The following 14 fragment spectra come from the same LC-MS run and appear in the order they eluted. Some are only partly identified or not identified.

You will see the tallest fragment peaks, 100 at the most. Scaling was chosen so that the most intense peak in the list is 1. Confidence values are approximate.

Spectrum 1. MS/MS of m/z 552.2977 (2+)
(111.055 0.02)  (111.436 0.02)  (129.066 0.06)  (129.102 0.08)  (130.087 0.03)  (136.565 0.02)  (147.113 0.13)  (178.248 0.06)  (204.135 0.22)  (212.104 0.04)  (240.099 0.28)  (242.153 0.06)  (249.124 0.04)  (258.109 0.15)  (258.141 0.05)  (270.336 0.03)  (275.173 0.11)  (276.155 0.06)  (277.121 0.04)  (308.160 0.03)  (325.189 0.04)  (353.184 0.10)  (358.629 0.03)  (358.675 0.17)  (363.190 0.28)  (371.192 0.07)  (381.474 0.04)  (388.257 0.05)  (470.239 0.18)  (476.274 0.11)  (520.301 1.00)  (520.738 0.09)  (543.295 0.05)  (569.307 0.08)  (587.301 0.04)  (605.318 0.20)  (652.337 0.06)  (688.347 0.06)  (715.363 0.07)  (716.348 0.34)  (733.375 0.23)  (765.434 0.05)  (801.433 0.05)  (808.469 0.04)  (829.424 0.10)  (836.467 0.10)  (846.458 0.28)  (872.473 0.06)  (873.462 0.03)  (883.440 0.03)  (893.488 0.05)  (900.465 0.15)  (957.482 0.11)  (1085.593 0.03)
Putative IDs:
1) (+26)-RATDVM(ox)LAGK 60%
Peak identities: y1-H2O = 129.102; y1-NH3 = 130.087; y1 = 147.113; y2 = 204.135; int(LAG) = 242.153; y3 = 275.173; b5-H2O^2+ = 276.155; b6^2+ = 358.675; y4 = 388.257; b4 = 470.239; parent-CH4SO^2+ = 520.301; parent-H2O^2+ = 543.295; b5 = 569.307; a6 = 688.347; b6 = 716.348; a7 = 801.433; b7 = 829.424; b8-CH4SO = 836.467; a8 = 872.473; b8-NH3 = 883.440; b9-CH4SO = 893.488; b8 = 900.465; b9 = 957.482

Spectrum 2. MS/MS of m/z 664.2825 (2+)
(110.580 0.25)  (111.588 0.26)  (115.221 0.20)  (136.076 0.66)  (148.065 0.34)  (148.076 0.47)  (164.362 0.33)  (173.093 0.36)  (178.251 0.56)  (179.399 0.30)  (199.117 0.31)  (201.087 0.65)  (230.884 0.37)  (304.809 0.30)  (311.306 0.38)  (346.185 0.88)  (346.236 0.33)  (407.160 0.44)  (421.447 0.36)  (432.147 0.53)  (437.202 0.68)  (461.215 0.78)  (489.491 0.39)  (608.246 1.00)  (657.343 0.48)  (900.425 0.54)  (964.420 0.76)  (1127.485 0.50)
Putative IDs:
1) AEYDQIM(ox)N(deam)GNR 98%
Elemental formula: C53H82N16O22S
Monoisotopic mass: 1326.5510 Da
Share of listed intensity explained: 49%
Order not fixed by the main ion series: A1-E2, D4-I6, G9-R11
Peak identities: immonium Y = 136.076; a2 = 173.093; b2 = 201.087; y3 = 346.185; int(YDQ) = 407.160; y4 = 461.215; y5 = 608.246; y8-CH4SO = 900.425; y8 = 964.420; y9 = 1127.485

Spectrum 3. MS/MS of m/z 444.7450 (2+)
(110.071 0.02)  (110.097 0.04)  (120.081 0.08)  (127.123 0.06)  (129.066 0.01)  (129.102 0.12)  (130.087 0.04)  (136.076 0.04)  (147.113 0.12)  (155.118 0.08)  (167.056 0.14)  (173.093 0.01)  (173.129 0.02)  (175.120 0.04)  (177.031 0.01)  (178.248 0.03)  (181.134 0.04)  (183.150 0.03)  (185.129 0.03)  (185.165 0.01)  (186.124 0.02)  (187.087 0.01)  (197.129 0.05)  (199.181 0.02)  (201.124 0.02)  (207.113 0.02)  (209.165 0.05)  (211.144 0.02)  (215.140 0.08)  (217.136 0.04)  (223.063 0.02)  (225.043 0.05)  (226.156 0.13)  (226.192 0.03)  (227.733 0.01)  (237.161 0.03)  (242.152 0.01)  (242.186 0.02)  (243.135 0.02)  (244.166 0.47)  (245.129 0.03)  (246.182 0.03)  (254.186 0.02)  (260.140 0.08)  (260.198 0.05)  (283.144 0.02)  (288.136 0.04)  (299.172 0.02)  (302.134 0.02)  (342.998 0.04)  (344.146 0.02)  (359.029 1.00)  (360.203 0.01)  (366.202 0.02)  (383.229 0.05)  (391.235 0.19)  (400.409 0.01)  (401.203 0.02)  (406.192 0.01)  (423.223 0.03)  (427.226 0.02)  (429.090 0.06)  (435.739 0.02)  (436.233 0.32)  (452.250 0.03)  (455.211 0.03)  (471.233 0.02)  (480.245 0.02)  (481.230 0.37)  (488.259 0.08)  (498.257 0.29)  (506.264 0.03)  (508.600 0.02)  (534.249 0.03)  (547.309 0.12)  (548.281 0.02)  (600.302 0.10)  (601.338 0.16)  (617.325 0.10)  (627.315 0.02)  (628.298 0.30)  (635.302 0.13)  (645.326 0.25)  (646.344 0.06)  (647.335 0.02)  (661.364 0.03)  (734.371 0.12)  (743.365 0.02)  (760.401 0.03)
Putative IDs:
1) (+26)-KVEDFPK 90%
Monoisotopic mass: 887.4753 Da
Share of listed intensity explained: 51%
Order not fixed by the main ion series: none
Peak identities: immonium F = 120.081; a1 = 127.123; y1-H2O = 129.102; y1-NH3 = 130.087; y1 = 147.113; b1 = 155.118; int(FP-CO) = 217.136; y2-H2O = 226.156; a2 = 226.192; b2-NH3 = 237.161; y2 = 244.166; int(FP) = 245.129; b2 = 254.186; int(VED) = 344.146; b3-NH3 = 366.202; b3 = 383.229; y3 = 391.235; parent-H2O^2+ = 435.739; parent-NH3^2+ = 436.233; b4-H2O = 480.245; b4-NH3 = 481.230; b4 = 498.257; y4 = 506.264; b5-H2O = 627.315; b5-NH3 = 628.298; y5 = 635.302; b5 = 645.326; y6 = 734.371

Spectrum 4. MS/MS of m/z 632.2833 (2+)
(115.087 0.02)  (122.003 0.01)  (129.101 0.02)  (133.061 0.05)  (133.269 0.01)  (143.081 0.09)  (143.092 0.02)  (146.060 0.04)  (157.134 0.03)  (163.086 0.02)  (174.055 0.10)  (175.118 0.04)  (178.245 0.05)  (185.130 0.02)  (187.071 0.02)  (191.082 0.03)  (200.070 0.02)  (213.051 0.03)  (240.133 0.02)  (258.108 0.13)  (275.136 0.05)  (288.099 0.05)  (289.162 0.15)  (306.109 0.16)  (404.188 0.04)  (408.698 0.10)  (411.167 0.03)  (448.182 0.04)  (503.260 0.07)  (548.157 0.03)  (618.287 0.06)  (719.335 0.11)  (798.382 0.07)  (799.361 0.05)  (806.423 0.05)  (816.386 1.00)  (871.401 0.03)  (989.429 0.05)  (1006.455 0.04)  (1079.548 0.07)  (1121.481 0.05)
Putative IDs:
1) AADW(kyn)PTDVDNR 90%
Elemental formula: C52H78N16O21
Monoisotopic mass: 1262.5527 Da
Share of listed intensity explained: 74%
Order not fixed by the main ion series: none
Peak identities: a2 = 115.087; b2 = 143.081; y1 = 175.118; int(AD) = 187.071; b3 = 258.108; y2 = 289.162; int(DW(kyn)) = 306.109; y3 = 404.188; y7^2+ = 408.698; b4 = 448.182; y4 = 503.260; y5 = 618.287; y6 = 719.335; y7-H2O = 798.382; y7-NH3 = 799.361; y7 = 816.386; y8-NH3 = 989.429; y8 = 1006.455; y9 = 1121.481

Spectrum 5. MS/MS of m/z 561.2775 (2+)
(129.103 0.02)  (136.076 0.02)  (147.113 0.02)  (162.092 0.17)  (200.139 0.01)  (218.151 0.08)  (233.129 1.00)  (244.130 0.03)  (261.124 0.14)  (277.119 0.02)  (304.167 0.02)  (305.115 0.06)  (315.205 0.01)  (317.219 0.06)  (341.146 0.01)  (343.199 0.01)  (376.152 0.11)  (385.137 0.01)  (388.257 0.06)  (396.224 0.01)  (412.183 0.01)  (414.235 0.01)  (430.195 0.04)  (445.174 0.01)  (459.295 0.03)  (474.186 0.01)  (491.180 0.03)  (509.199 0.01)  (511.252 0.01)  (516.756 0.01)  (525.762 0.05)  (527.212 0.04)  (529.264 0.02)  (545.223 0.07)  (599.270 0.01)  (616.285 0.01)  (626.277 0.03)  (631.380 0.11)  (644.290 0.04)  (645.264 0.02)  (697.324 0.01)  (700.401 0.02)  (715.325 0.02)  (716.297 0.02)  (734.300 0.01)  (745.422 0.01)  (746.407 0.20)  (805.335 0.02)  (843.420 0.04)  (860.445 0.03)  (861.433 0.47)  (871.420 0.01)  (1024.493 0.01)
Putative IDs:
1) (+26)-SFDDDKQIK 65%
2) (+26)-SDFDDKQIK 5%
These differ by one swap of neighbours.
Peak identities, taking the likeliest candidate: y1-H2O = 129.103; y1 = 147.113; a2 = 233.129; int(DK) = 244.130; b2 = 261.124; b3 = 376.152; y3 = 388.257; int(DDDK) = 474.186; b4 = 491.180; y5 = 631.380; b6-H2O = 716.297; b6 = 734.300; y6 = 746.407; y7-H2O = 843.420; y7 = 861.433

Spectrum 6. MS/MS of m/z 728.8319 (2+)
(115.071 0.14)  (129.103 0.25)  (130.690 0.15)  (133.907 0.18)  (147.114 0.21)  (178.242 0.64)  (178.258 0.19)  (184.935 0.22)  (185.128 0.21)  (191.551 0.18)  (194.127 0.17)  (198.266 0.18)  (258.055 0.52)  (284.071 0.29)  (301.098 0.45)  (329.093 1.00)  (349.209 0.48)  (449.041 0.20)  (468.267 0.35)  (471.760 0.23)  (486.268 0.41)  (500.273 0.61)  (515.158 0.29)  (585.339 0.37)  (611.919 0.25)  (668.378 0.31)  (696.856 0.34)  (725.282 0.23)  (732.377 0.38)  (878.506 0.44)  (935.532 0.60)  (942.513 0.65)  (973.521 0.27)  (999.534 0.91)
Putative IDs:
1) C(cam)N(-nh3)AEGPLM(ox)VHTTK 75%
Peak identities: y1-H2O = 129.103; y1 = 147.114; b2 = 258.055; a3 = 301.098; b3 = 329.093; y3 = 349.209; y8^2+ = 471.760; y4 = 486.268; y9^2+ = 500.273; b5 = 515.158; y5 = 585.339; y6-CH4SO = 668.378; y6 = 732.377; y9-CH4SO = 935.532; y8 = 942.513; y9 = 999.534

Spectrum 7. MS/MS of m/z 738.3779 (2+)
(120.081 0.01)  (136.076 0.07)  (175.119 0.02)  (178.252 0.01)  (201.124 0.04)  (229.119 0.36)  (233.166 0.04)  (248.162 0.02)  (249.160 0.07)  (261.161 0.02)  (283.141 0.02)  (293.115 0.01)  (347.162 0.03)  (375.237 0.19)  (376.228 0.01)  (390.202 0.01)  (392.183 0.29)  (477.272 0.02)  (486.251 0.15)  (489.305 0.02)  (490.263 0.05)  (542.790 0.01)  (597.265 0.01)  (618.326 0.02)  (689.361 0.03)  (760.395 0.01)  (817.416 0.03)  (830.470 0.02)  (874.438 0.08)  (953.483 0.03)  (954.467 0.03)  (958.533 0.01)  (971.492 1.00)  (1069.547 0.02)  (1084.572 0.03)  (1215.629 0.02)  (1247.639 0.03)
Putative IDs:
1) VEYIPGGAAQN(deam)SLR 98%
Elemental formula: C64H102N18O22
Monoisotopic mass: 1474.7416 Da
Share of listed intensity explained: 88%
Order not fixed by the main ion series: V1-E2, S12-L13
Peak identities: immonium Y = 136.076; y1 = 175.119; a2 = 201.124; b2 = 229.119; int(PGGA) = 283.141; int(EY) = 293.115; y3 = 375.237; b3 = 392.183; y10^2+ = 486.251; y4 = 490.263; y11^2+ = 542.790; y5 = 618.326; y6 = 689.361; y7 = 760.395; y8 = 817.416; y9 = 874.438; y10-H2O = 953.483; y10-NH3 = 954.467; y10 = 971.492; y11 = 1084.572; y12 = 1247.639

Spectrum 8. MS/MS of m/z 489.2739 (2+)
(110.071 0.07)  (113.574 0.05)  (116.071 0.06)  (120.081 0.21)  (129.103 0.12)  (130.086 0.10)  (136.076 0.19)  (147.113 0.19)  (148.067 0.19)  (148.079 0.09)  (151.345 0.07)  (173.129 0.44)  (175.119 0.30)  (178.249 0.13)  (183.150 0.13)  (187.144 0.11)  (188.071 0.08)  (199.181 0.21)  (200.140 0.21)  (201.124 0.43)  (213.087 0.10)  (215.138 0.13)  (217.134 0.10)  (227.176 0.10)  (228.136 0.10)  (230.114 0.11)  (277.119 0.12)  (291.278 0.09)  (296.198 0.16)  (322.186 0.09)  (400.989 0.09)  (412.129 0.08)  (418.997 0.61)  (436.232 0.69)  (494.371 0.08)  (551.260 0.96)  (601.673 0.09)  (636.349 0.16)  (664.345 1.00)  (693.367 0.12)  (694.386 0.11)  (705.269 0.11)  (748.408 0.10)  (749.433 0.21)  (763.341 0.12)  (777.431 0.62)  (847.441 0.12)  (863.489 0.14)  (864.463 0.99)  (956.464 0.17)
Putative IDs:
1) ISILN(deam)NFR 98%
Elemental formula: C44H72N12O13
Monoisotopic mass: 976.5342 Da
Share of listed intensity explained: 57%
Order not fixed by the main ion series: none
Peak identities: immonium F = 120.081; a2 = 173.129; y1 = 175.119; int(IL-CO) = 199.181; b2 = 201.124; int(IL) = 227.176; b3-H2O = 296.198; y2 = 322.186; y3 = 436.232; y4 = 551.260; y5 = 664.345; y6 = 777.431; y7-NH3 = 847.441; y7 = 864.463

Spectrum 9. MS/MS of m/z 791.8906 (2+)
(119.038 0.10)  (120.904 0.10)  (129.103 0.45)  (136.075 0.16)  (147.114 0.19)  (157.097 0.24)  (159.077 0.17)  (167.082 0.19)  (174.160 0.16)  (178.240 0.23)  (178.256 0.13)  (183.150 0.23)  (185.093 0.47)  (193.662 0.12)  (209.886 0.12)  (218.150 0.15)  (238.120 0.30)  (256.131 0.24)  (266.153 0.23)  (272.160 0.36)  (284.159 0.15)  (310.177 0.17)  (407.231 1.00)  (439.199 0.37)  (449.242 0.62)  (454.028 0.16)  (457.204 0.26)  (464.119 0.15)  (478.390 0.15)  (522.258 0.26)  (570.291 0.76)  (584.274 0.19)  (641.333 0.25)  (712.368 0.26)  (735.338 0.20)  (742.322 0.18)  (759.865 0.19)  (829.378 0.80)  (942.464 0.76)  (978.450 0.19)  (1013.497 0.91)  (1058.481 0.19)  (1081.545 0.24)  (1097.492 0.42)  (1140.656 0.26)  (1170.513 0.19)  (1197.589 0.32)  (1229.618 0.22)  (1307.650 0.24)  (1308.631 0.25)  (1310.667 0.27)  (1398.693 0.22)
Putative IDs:
1) (+26)-ASASNLAISGYDPYK 90%
Monoisotopic mass: 1581.7675 Da
Share of listed intensity explained: 56%
Order not fixed by the main ion series: A1-S2, S4-N5, S9-Y11
Peak identities: y1-H2O = 129.103; immonium Y = 136.075; y1 = 147.114; a2 = 157.097; int(SA) = 159.077; b2-H2O = 167.082; b2 = 185.093; b3-H2O = 238.120; b3 = 256.131; int(AIS) = 272.160; y2 = 310.177; y3 = 407.231; b5-H2O = 439.199; b5 = 457.204; y4 = 522.258; b6 = 570.291; b7 = 641.333; y7 = 829.378; y8 = 942.464; y9 = 1013.497; y13 = 1398.693

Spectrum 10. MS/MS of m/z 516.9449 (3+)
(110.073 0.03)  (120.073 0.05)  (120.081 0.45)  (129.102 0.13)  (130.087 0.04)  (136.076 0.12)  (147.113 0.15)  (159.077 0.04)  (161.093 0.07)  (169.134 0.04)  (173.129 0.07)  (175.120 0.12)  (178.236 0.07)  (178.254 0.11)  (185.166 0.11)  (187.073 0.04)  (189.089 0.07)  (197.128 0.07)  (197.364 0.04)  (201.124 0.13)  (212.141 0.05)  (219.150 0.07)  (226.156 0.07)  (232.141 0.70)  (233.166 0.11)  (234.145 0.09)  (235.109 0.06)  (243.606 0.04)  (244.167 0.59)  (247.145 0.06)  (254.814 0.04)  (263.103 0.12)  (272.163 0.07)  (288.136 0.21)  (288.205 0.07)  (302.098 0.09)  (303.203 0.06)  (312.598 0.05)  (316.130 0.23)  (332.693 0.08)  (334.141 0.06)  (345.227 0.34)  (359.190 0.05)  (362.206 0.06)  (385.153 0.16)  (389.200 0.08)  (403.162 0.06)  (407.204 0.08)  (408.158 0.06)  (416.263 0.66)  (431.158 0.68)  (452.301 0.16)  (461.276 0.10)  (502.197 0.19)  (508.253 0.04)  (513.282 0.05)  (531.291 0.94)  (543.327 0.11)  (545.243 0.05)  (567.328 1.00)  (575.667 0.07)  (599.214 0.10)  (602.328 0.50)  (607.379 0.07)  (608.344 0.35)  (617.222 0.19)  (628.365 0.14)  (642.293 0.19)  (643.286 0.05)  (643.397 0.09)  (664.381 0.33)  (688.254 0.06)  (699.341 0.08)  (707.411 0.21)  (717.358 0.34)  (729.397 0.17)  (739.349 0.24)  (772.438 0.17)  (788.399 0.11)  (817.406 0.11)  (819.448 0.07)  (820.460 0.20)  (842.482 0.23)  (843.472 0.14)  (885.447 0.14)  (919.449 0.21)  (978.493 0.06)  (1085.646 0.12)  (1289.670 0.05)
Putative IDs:
1) (+26)-RLGVDPPC(cam)GVLDPK 70%
Peak identities: y1-H2O = 129.102; y1-NH3 = 130.087; y1 = 147.113; y2-H2O = 226.156; y2 = 244.167; b6^2+ = 332.693; y3 = 359.190; b4 = 452.301; b5 = 567.328; y6 = 628.365; b6 = 664.381; y7 = 788.399; y8 = 885.447; b9 = 978.493

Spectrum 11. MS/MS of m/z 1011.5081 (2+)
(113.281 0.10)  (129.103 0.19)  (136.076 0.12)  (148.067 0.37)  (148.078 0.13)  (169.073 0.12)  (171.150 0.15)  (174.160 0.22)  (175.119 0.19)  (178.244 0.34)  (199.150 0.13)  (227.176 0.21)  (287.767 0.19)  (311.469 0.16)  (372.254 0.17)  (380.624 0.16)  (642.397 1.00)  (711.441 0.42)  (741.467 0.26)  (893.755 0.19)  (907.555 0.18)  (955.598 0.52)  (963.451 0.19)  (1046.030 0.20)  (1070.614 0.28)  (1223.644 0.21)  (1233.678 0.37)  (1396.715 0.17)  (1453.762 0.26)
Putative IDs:
1) SYIGM(ox)GYYDTIVPAVISR selected as M+1 90%
Elemental formula: C92H141N21O28S
Monoisotopic mass: 2019.9976 Da
Share of listed intensity explained: 42%
Order not fixed by the main ion series: S1-M5, G6-Y7, T10-I11, P13-S17
Peak identities: immonium Y = 136.076; y1 = 175.119; y6 = 642.397; y7 = 741.467; y9 = 955.598; y10 = 1070.614; y11 = 1233.678; y13 = 1453.762

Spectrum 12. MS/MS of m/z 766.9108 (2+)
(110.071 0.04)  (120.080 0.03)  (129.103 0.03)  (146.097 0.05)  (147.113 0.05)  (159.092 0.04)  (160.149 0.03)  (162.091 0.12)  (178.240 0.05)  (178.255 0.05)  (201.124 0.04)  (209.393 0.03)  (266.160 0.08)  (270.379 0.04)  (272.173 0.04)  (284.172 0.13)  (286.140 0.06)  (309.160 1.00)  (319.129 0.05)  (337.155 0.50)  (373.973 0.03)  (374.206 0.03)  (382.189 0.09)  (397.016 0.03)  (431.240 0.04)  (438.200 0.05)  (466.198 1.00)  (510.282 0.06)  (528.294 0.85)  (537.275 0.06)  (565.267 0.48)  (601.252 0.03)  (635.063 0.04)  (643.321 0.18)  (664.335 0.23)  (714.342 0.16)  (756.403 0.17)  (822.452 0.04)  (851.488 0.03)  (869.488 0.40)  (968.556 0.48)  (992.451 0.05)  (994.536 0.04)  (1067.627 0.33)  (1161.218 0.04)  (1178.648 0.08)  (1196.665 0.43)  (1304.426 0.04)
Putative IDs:
1) (+26)-FYEVVLIDPFHK 85%
Monoisotopic mass: 1531.8075 Da
Share of listed intensity explained: 86%
Order not fixed by the main ion series: F1-Y2
Peak identities: immonium H = 110.071; immonium F = 120.080; y1-H2O = 129.103; a1 = 146.097; y1 = 147.113; y2-H2O = 266.160; y2 = 284.172; a2 = 309.160; b2 = 337.155; int(PFH) = 382.189; y3 = 431.240; a3 = 438.200; b3 = 466.198; y4-H2O = 510.282; y4 = 528.294; a4 = 537.275; b4 = 565.267; y5 = 643.321; b5 = 664.335; y6 = 756.403; y7 = 869.488; y8 = 968.556; y9 = 1067.627; y10-H2O = 1178.648; y10 = 1196.665

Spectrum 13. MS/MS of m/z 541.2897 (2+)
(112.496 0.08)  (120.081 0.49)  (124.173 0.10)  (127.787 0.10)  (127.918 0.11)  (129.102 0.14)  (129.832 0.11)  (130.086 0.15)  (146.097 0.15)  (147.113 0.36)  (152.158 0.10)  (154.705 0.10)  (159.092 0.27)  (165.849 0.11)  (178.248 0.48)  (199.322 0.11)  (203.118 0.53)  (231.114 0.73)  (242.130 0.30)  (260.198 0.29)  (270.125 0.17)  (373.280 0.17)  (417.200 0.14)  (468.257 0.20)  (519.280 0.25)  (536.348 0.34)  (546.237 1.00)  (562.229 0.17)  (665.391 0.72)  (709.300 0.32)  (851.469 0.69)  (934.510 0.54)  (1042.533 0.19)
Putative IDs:
1) (+26)-FGWEYLLK 70%
Peak identities: immonium F = 120.081; y1-H2O = 129.102; y1-NH3 = 130.086; a1 = 146.097; y1 = 147.113; immonium W = 159.092; a2 = 203.118; b2 = 231.114; y2 = 260.198; y3 = 373.280; b3 = 417.200; int(EYLL) = 519.280; y4 = 536.348; b4 = 546.237; y5 = 665.391; b5 = 709.300; y6 = 851.469

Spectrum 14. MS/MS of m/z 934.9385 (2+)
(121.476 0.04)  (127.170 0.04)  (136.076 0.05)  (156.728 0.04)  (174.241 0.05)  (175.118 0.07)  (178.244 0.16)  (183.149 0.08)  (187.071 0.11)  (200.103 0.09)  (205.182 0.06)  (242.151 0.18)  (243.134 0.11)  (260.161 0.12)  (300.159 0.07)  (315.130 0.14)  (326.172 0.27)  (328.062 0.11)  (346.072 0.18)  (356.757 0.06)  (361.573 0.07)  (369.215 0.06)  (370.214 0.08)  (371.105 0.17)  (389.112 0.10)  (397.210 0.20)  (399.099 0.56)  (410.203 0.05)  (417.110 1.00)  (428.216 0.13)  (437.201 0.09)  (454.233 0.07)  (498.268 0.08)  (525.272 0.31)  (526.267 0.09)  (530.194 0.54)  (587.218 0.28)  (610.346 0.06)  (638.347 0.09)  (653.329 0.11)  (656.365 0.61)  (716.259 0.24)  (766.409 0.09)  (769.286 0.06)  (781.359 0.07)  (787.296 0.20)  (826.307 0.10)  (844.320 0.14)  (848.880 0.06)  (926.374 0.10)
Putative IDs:
1) C(pyrocam)DSALGEAGLGAQPIDAQI 70%
Peak identities: int(GE) = 187.071; int(AQ) = 200.103; y2-H2O = 242.151; y2-NH3 = 243.134; y2 = 260.161; int(LGE) = 300.159; int(DAQ) = 315.130; int(PID) = 326.172; b3-H2O = 328.062; b3 = 346.072; int(LGAQ) = 370.214; a4 = 389.112; int(PIDA) = 397.210; b4-H2O = 399.099; b4 = 417.110; y4-H2O = 428.216; int(QPID) = 454.233; int(PIDAQ) = 525.272; b5 = 530.194; b6 = 587.218; y6 = 656.365; b7 = 716.259; y7-H2O = 766.409; b8-H2O = 769.286; b8 = 787.296; b9-H2O = 826.307; b9 = 844.320

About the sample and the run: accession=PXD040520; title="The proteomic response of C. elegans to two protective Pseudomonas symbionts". Sample origin: Caenorhabditis elegans. The study asks how two protective Pseudomonas isolates from the natural C. elegans microbiota change the host proteome. Wild-type worms were raised on peptone-free medium plates with lawns of P. lurida MYb11, P. fluorescens MYb115 or the control E. coli OP50, and were harvested as young adults, with four biological replicates per diet. The protease here was trypsin. MS/MS on Orbitrap Fusion Lumos, fragmentation by HCD.